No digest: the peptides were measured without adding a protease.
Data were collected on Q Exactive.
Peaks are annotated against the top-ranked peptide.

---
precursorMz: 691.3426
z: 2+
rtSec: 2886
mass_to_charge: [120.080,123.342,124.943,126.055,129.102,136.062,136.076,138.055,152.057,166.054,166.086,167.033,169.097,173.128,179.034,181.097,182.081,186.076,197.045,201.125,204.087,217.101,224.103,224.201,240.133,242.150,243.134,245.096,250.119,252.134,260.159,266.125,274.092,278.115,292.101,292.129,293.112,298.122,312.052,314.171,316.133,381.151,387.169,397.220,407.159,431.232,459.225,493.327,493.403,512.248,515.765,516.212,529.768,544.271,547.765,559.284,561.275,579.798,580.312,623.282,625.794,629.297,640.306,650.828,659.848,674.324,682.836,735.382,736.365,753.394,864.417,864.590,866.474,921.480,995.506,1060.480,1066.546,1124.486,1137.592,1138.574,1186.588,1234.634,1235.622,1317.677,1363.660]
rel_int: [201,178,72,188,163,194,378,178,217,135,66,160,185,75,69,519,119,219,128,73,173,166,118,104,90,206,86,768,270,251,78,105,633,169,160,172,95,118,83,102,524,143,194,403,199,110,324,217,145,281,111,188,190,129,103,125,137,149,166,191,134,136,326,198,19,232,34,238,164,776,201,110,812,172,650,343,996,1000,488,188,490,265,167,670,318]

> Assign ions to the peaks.
181.097 -> b2-CH4SO, 217.101 -> a2, 240.133 -> PAA internal, 242.150 -> y2-H2O, 243.134 -> y2-NH3, 245.096 -> b2, 252.134 -> b3-CH4SO, 260.159 -> y2, 298.122 -> b3-H2O, 314.171 -> AEL internal, 316.133 -> b3, 381.151 -> QDH internal, 387.169 -> b4, 397.220 -> y3, 512.248 -> y4, 516.212 -> b5, 623.282 -> y5-NH3, 625.794 -> b11 2+, 629.297 -> b6, 640.306 -> y5, 682.836 -> p-NH3 2+, 735.382 -> y6-H2O, 736.365 -> y6-NH3, 753.394 -> y6, 866.474 -> y7, 995.506 -> y8, 1066.546 -> y9, 1137.592 -> y10, 1186.588 -> b11-CH4SO, 1234.634 -> y11

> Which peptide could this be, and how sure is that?
M[Oxidation]PAAELLQDHQL (prob. 0.99)

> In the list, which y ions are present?
y2, y3, y4, y5, y6, y7, y8, y9, y10 and y11.

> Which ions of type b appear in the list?
b2, b3, b4, b5, b6 and b11.

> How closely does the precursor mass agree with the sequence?
The calculated m/z is 691.3427, so the error is -0.1 ppm.